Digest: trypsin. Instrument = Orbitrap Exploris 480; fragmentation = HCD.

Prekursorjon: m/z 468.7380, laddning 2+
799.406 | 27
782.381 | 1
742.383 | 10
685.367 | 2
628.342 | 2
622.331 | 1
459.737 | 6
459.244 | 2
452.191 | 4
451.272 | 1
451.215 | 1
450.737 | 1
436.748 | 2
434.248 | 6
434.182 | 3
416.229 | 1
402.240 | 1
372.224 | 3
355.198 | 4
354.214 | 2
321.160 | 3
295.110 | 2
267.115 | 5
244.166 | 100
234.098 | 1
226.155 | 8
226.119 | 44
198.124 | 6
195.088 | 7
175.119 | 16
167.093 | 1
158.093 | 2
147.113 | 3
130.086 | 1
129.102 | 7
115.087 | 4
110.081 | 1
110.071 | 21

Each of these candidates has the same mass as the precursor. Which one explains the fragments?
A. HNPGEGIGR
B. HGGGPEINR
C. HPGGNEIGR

B, which is HGGGPEINR.

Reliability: firm
Ions assigned:
| m/z | ion |
|---|---|
| 175.119 | y1 |
| 628.342 | y5 |
| 685.367 | y6 |
| 742.383 | y7 |
| 799.406 | y8 |
| 195.088 | b2 |
| 158.093 | y1-NH3 |
| 782.381 | y8-NH3 |
| 234.098 | b3-H2O |
| 167.093 | a2 |
| 110.071 | immonium H |